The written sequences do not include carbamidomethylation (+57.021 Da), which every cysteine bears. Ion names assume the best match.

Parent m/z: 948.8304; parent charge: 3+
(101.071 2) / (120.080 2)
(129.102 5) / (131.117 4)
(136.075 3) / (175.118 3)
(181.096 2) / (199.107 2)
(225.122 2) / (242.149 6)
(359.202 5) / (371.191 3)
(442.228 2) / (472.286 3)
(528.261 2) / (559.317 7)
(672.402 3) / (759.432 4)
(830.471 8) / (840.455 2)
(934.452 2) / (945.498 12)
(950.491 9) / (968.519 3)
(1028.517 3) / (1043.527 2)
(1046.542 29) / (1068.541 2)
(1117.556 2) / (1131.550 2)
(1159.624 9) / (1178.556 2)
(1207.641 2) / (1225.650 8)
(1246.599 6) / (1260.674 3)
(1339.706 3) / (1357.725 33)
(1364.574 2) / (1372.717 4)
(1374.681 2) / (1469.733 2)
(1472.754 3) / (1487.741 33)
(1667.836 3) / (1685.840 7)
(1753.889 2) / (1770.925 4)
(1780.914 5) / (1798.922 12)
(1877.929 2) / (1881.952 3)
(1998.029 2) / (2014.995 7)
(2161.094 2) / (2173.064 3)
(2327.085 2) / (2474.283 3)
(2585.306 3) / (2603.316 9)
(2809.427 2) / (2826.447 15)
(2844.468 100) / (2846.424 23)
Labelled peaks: 175.118 [y1 +R]; 359.202 [y3 +PS]; 472.286 [y4 +L]; 559.317 [y5 +S]; 672.402 [y6 +L]; 759.432 [y7 +S]; 830.471 [y8 +A]; 945.498 [y9 +D]; 1046.542 [y10 +T]; 1159.624 [y11 +I]; 1260.674 [y12 +T]; 1357.725 [y13 +P]; 1472.754 [y14 +D]; 2474.283 [y22]; 2603.316 [y23 +E]; 242.149 [b2 +LQ]; 371.191 [b3 +E]; 442.228 [b4 +A]; 840.455 [b7 +LER]; 968.519 [b8 +Q]; 1225.650 [b10 +KE]; 1372.717 [b11 +F]; 1487.741 [b12 +D]; 1685.840 [b14 +PT]; 1798.922 [b15 +I]; 950.491 [b16^2 +T]; 2014.995 [b17 +D]; 1043.527 [b18^2 +A]; 2173.064 [b19 +S]; 1339.706 [y13-H2O]; 2585.306 [y23-H2O]; 225.122 [b2-NH3]; 1207.641 [b10-H2O]; 1469.733 [b12-H2O]; 1667.836 [b14-H2O]; 1780.914 [b15-H2O]; 1881.952 [b16-H2O]; 1770.925 [a15]; 2844.468 [precursor]; 181.096 [int. PT-H2O]; 199.107 [int. PT]; 528.261 [int. PTITD]; 101.071 [imm. Q]; 120.080 [imm. F]
Candidates, best first:
- LQEALERQKEFDPTITDASLSLPSR | 99%
Molecular formula: C123H202N34O43
Calculated monoisotopic mass: 2843.4665 Da
Explained intensity: 82%
From protein: Caldesmon (CALD1, Q05682)
Location: 111-135
Species: Homo sapiens
Measured neutral mass: 2843.469 Da
Residues whose order the peaks leave open: L1-Q2, L5-R7, K9-E10, P23-S24

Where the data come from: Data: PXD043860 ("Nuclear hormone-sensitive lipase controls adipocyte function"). The sample is from Homo sapiens. Enzymatic digestion was performed using trypsin. Acquisition instrument: Q Exactive. Where isotope peaks gave a fragment's charge, it was converted to its singly charged m/z.